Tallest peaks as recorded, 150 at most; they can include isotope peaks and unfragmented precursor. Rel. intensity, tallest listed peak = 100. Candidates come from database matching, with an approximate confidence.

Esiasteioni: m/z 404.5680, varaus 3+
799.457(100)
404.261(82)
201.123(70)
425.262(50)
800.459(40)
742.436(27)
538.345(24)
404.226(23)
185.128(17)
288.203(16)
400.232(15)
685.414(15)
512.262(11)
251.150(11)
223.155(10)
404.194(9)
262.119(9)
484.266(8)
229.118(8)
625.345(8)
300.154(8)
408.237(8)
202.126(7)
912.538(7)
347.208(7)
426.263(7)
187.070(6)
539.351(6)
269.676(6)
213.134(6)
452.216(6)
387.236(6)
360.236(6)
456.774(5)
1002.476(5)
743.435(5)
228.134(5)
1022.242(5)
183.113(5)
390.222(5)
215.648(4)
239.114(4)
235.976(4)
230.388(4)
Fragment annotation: 288.203 = y2, 425.262 = y3, 213.134 = y3++, 538.345 = y4, 269.676 = y4++, 685.414 = y5, 742.436 = y6, 799.457 = y7, 400.232 = y7++, 912.538 = y8, 456.774 = y8++, 185.128 = b2, 300.154 = b3, 408.237 = y3-NH3, 187.070 = int. AD, 201.123 = int. DL-CO, 223.155 = int. IH-CO, 228.134 = int. LGG, 229.118 = int. DL, 251.150 = int. IH, 262.119 = int. GGF, 202.126 = int. DL-CO 13C, 426.263 = y3 13C, 539.351 = y4 13C, 743.435 = y6 13C, 800.459 = y7 13C
Matches:
- LADLGGFIHIR [99%]
Error: -0.1 ppm
Share of listed intensity explained: 71%
Backbone bonds with an ion: 8 of 10
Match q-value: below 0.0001

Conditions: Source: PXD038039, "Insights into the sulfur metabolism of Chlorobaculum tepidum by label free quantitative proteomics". The sample analysed here came from Chlorobaculum tepidum TLS. Experimental condition: material: whole cell lysate; time: 40 hours post incubation. Protein digestion was performed with trypsin. Fragmentation type: HCD.